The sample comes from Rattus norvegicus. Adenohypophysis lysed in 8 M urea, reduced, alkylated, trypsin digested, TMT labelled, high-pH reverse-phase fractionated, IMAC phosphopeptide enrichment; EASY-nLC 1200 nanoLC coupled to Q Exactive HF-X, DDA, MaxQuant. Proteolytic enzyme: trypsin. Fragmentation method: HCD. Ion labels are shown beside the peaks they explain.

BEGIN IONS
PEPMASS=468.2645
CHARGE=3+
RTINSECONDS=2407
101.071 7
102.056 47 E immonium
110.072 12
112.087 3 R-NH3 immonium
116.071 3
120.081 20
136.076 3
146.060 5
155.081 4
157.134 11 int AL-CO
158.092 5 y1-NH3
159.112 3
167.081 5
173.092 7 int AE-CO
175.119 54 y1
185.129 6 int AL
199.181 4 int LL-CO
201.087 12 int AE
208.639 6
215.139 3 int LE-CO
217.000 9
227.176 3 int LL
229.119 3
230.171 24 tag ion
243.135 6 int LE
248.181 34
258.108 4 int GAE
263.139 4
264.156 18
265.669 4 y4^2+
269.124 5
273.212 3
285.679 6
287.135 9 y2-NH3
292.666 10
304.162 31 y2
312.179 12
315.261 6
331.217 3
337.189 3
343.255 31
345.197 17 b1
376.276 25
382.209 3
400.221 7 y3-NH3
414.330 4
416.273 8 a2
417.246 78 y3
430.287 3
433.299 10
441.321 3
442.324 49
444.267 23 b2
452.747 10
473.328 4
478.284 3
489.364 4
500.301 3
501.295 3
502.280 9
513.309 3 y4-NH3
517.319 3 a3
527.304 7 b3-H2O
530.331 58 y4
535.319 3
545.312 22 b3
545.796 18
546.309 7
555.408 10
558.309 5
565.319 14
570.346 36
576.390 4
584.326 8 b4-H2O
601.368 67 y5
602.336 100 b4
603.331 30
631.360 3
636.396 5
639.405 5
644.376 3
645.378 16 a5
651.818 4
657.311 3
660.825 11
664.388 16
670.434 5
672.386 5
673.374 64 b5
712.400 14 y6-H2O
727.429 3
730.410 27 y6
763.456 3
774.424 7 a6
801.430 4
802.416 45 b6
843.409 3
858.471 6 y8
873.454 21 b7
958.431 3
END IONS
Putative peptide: [TMT6plex]-DVTGAEALLER
Confidence: 99%
PTMs: a TMT 6/10/11-plex tag on the N-terminus; Intensity explained: 60%; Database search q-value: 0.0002; Residues the ladder does not order: none